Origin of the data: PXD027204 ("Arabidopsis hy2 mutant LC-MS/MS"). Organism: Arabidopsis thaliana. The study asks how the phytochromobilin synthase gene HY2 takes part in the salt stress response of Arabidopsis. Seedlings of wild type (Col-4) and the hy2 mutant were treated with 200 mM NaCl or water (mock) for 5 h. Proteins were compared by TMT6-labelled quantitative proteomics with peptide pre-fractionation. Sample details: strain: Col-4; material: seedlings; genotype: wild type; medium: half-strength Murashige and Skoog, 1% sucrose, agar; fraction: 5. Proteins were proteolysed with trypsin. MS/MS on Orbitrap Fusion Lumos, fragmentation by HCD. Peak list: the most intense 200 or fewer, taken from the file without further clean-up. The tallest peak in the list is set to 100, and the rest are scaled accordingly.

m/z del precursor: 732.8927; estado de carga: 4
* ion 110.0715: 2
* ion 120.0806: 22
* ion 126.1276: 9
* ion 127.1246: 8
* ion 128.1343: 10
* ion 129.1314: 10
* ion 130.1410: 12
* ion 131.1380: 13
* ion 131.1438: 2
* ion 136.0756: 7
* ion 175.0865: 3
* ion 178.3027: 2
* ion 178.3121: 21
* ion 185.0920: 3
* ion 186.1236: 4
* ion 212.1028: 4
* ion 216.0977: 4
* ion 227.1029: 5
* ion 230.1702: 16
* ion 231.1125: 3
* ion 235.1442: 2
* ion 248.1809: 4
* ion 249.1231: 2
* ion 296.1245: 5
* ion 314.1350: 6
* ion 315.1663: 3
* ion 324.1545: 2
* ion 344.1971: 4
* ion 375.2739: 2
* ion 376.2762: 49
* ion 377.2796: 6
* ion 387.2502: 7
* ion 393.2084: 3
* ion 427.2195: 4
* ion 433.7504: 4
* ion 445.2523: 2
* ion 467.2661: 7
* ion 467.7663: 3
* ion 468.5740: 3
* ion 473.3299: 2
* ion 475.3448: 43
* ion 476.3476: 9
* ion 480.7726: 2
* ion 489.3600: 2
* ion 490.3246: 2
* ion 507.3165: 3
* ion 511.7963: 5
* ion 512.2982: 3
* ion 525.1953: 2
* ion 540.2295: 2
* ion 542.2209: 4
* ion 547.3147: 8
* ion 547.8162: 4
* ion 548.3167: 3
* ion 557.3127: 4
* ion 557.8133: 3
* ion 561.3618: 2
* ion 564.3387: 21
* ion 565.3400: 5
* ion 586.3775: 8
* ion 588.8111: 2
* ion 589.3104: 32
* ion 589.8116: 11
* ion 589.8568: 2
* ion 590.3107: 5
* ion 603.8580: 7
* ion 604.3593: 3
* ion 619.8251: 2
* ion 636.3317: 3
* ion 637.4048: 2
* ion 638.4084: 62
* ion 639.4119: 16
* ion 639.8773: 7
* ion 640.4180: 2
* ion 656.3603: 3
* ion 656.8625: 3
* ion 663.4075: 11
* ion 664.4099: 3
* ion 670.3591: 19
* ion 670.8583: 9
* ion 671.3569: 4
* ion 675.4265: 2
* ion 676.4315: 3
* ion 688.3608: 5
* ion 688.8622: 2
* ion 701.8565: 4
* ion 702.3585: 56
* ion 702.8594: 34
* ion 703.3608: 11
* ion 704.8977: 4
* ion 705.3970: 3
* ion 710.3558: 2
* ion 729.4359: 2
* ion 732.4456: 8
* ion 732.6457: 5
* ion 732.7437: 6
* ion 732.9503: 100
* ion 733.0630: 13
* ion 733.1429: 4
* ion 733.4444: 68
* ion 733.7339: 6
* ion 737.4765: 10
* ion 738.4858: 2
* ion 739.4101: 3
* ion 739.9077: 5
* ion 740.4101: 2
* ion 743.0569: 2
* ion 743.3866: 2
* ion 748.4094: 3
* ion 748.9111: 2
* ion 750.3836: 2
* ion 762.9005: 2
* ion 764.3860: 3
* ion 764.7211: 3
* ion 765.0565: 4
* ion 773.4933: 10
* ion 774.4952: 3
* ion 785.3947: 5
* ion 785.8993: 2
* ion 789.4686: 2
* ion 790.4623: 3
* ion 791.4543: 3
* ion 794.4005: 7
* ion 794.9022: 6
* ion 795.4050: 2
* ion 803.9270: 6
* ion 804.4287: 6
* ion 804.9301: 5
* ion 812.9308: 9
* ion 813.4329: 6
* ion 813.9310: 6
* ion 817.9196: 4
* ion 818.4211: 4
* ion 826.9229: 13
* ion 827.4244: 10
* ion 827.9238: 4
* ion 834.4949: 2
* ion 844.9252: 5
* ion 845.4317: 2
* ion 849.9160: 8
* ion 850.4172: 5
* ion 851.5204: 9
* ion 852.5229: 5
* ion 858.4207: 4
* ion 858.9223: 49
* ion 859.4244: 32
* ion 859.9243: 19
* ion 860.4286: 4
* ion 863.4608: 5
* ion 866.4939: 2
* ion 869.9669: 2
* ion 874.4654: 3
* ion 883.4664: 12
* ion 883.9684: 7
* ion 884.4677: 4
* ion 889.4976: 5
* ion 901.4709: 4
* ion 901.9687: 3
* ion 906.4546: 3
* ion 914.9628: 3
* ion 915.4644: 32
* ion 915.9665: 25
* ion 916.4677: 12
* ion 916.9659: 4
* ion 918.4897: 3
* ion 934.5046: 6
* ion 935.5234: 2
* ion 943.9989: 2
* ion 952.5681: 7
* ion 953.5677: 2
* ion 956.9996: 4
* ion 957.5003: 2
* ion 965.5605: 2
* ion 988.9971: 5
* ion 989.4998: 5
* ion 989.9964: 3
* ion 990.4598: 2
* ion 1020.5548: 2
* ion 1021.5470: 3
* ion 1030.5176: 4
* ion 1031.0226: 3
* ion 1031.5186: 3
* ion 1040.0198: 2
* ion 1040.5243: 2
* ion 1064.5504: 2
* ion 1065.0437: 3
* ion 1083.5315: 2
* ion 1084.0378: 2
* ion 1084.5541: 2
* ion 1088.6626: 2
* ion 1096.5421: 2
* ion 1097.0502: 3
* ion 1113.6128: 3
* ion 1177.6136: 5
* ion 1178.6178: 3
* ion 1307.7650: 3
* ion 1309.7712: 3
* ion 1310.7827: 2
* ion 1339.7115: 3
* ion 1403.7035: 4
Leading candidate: [TMT6plex]-AK[TMT6plex]DC[Carbamidomethyl]PM[Oxidation]PEPSELFTNVYVK[TMT6plex] - 0.99
Modifications: a TMT 6/10/11-plex tag on the N-terminus, a TMT 6/10/11-plex tag on K2, carbamidomethylation on C4, oxidation on M6 and a TMT 6/10/11-plex tag on K19 | Calculated mass: 2927.5381 Da | Matched intensity: 54% | Precursor neutral mass: 2927.542 Da | Order not shown by the fragments: A1-D3, P5-M6, P7-E8, P9-S10
Identified fragments: 120.0806 = immonium F, 126.1276 = tag reporter, 127.1246 = tag reporter, 128.1343 = tag reporter, 129.1314 = tag reporter, 130.1410 = tag reporter, 131.1380 = tag reporter, 131.1438 = tag reporter, 136.0756 = immonium Y, 185.0920 = internal-PS, 216.0977 = internal-TN, 227.1029 = internal-PE, 230.1702 = cleaved tag, 231.1125 = internal-FT-H2O, 249.1231 = internal-FT, 296.1245 = internal-EPS-H2O, 314.1350 = internal-EPS, 315.1663 = internal-TNV, 324.1545 = internal-PEP, 376.2762 = y(1)+, 377.2796 = y(1)+ M+1, 387.2502 = b(3)++, 427.2195 = internal-PSEL, 467.2661 = b(4)++, 467.7663 = b(4)++ M+1, 475.3448 = y(2)+, 476.3476 = y(2)+ M+1, 540.2295 = internal-PEPSE, 589.3104 = b(6)++, 589.8116 = b(6)++ M+1, 590.3107 = b(6)++ M+2, 638.4084 = y(3)+, 639.4119 = y(3)+ M+1, 640.4180 = y(3)+ M+2, 702.3585 = b(8)++, 702.8594 = b(8)++ M+1, 703.3608 = b(8)++ M+2, 737.4765 = y(4)+, 738.4858 = y(4)+ M+1, 773.4933 = b(3)+, 774.4952 = b(3)+ M+1, 785.3947 = b(10)-H2O++, 785.8993 = b(10)-H2O++ M+1, 794.4005 = b(10)++, 794.9022 = b(10)++ M+1, 795.4050 = b(10)++ M+2, 834.4949 = y(5)-NH3+, 849.9160 = b(11)-H2O++, 850.4172 = b(11)-H2O++ M+1, 851.5204 = y(5)+, 852.5229 = y(5)+ M+1, 858.9223 = b(11)++, 859.4244 = b(11)++ M+1, 859.9243 = b(11)++ M+2, 860.4286 = b(11)++ M+3, 906.4546 = b(12)-H2O++, 915.4644 = b(12)++, 915.9665 = b(12)++ M+1, 916.4677 = b(12)++ M+2, 916.9659 = b(12)++ M+3, 952.5681 = y(6)+, 953.5677 = y(6)+ M+1, 988.9971 = b(13)++, 989.4998 = b(13)++ M+1, 989.9964 = b(13)++ M+2, 1030.5176 = b(14)-H2O++, 1031.0226 = b(14)-H2O++ M+1, 1031.5186 = b(14)-H2O++ M+2, 1096.5421 = b(15)++, 1097.0502 = b(15)++ M+1, 1113.6128 = b(6)-CH4SO+, 1177.6136 = b(6)+, 1178.6178 = b(6)+ M+1, 1339.7115 = b(8)-CH4SO+, 1403.7035 = b(8)+
Probably mixed in: [TMT6plex]-LISGEHVGALAMSEPNAGSDVVGMK[TMT6plex] [z=4] - 507.3165 = y(2)+, 564.3387 = y(3)+, 663.4075 = y(4)+, 729.4359 = b(5)+, 866.4939 = b(6)+, 965.5605 = b(7)+